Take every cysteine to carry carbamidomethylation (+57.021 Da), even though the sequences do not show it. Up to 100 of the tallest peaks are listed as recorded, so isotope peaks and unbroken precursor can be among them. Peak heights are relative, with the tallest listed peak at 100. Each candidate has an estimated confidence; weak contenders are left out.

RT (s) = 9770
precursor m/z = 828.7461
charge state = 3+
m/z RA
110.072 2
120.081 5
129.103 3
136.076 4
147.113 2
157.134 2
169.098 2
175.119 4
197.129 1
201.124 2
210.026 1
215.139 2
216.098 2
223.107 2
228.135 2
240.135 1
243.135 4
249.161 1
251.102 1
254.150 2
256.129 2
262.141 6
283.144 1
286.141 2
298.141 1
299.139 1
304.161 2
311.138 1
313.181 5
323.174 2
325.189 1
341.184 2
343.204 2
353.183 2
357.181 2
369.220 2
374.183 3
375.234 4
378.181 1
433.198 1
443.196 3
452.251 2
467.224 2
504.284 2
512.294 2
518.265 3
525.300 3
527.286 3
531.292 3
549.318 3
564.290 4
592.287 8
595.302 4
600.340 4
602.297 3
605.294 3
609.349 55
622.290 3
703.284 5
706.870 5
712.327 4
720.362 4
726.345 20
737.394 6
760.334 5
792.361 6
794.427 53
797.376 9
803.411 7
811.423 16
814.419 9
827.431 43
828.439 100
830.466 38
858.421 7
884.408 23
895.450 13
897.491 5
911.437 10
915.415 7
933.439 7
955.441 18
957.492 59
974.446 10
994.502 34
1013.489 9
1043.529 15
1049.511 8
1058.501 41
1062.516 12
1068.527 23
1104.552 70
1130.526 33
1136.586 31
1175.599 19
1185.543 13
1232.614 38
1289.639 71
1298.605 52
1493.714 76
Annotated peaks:
175.119,y1
375.234,y3
512.294,y4
609.349,y5
737.394,y6
794.427,y7
957.492,y8
1104.552,y9
1175.599,y10
1232.614,y11
1289.639,y12
1493.714,y14
933.439,y17-NH3^2+
254.150,b3-H2O
341.184,b4-H2O
974.446,b10-NH3
157.134,a2
201.124,internal-LS
216.098,internal-SQ
283.144,internal-FY-CO
311.138,internal-FY
110.072,imm. H
120.081,imm. F
136.076,imm. Y
Rank 1: LASSVGSQNFGFGGAFYGQPHLSR
Confidence in the match: confident, 99%
PTMs: none | Calculated monoisotopic mass: 2483.1982 Da | Precursor mass error: +7.3 ppm | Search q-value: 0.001 | Protein: Probable ATP-dependent 6-phosphofructokinase (BN1205_090400, B6KFH7) | Protein positions: 86-109 | Protein's organism: Toxoplasma gondii | Precursor neutral mass: 2483.216 Da | Order taken from the database: L1-F10, G11-F12, L22-S23

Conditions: Species listed for the study: Homo sapiens and Toxoplasma gondii RH. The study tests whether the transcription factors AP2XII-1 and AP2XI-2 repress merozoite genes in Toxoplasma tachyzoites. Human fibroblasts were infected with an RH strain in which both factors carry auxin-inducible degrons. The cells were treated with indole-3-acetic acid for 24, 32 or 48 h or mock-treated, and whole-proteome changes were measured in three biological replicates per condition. Conditions of this sample: strain: RH AP2XII-1 mAID / AP2XI-2 mAID; material: infected human foreskin fibroblast cells; genotype: AP2XII-1 and AP2XI-2 conditional double knockdown (auxin-inducible degron); treatment: indole-3-acetic acid (AP2 depletion); time: 48 h; medium: DMEM with 10% fetal bovine serum. Cleavage enzyme: trypsin. Spectra were acquired on Q Exactive HF.